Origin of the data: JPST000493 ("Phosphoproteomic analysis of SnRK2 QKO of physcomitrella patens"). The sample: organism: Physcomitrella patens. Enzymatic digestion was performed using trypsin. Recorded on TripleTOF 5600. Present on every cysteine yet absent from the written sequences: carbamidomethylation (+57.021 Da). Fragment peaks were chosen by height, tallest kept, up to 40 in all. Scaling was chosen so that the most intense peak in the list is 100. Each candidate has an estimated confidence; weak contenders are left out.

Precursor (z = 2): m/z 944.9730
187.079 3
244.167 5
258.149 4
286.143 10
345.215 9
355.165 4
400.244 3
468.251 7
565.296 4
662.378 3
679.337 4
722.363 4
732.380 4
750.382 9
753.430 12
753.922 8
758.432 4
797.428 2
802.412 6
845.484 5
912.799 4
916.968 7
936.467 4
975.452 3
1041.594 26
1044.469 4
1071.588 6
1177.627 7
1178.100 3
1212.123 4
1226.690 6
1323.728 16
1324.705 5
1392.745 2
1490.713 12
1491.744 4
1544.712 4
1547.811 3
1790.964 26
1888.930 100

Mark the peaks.
y2 244.167, y3 345.215, y8 758.432, y9 845.484, y11 1041.594, y13 1226.690, y14 1323.728, y14++ 662.378, y15 1490.713, y16++ 802.412, b3 286.143, b10 1044.469, b16 1544.712, y15-H3PO4 1392.745, y16-H3PO4++ 753.430, b5-H3PO4 468.251, b6-H3PO4 565.296, b7-H3PO4 679.337, b8-H3PO4 750.382, b17-H3PO4 1547.811, a3 258.149, precursor-NH3++ 936.467

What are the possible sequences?
DAVIS[Phospho]PNAPVSSAAALTPK - very strong, 99%

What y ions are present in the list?
y2, y3, y8, y9, y11, y13, y14, y15 and y16.